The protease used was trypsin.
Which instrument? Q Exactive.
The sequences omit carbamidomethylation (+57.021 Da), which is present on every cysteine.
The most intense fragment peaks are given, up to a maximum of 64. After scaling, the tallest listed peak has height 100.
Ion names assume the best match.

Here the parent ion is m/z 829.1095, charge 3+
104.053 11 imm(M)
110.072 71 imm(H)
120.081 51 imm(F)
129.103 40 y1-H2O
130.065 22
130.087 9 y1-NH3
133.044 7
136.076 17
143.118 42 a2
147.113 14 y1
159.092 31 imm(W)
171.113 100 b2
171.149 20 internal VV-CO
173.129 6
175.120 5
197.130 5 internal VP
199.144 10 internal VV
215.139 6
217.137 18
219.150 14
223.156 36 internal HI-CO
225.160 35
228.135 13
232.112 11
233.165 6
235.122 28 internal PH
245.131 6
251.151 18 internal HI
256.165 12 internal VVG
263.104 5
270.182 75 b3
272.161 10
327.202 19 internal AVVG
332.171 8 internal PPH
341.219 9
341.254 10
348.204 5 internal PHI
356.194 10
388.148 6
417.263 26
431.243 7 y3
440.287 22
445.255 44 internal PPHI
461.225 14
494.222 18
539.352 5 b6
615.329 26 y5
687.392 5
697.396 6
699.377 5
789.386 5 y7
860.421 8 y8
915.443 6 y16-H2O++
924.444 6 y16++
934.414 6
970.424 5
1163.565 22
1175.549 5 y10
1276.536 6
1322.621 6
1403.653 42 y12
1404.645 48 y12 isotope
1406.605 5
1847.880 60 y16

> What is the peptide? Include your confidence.
VAVVGLVPPHIPMWEASSPSHFK
Match confidence: very high

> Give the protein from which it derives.
5'-nucleotidase, C-terminal domain protein (Modular protein) (FUT82_02800, A0A0B7GW18, Treponema phagedenis), residues 200 to 222.